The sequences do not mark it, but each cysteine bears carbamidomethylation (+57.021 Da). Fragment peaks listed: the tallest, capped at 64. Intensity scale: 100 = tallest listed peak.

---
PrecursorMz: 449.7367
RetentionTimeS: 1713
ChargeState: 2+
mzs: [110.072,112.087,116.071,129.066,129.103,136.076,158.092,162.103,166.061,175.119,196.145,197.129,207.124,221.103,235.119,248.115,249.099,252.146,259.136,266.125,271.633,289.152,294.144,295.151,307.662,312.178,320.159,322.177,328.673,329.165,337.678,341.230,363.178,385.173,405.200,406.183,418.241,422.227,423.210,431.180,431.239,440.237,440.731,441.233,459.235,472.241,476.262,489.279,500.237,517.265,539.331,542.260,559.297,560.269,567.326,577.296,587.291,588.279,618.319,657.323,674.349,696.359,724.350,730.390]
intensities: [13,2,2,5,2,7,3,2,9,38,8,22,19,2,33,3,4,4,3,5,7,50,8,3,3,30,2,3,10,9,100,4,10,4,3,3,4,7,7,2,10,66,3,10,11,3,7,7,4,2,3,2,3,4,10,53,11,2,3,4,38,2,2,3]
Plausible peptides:
1. (-17.03)-QIPHQHR | 99%
Formula: C39H59N15O10
Monoisotopic mass: 897.4569 Da
Precursor mass error: +2.1 ppm
From protein: Hepatocyte growth factor-like protein (MST1, P26927)
Taxon: Homo sapiens
Order not fixed by the main ion series: Q1-I2
Explained peaks:
m/z 175.119: y1+ +R
m/z 312.178: y2+ +H
m/z 440.237: y3+ +Q
m/z 577.296: y4+ +H
m/z 289.152: y4++
m/z 674.349: y5+ +P
m/z 337.678: y5++
m/z 322.177: b3+ +(-17.03)-QIP
m/z 459.235: b4+ +H
m/z 587.291: b5+ +Q
m/z 724.350: b6+ +H
m/z 158.092: y1-NH3+
m/z 295.151: y2-NH3+
m/z 422.227: y3-H2O+
m/z 423.210: y3-NH3+
m/z 560.269: y4-NH3+
m/z 657.323: y5-NH3+
m/z 329.165: y5-NH3++
m/z 197.129: a2+
m/z 431.239: a4+
m/z 559.297: a5+
m/z 696.359: a6+
m/z 440.731: prec-H2O++
m/z 207.124: internal-PH-CO
m/z 235.119: internal-PH
m/z 266.125: internal-HQ
m/z 363.178: internal-PHQ
m/z 476.262: internal-IPHQ
m/z 500.237: internal-PHQH
m/z 110.072: Imm-H
m/z 112.087: Imm-R-NH3

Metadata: Organism of origin: Homo sapiens. Precursor fragmentation: HCD.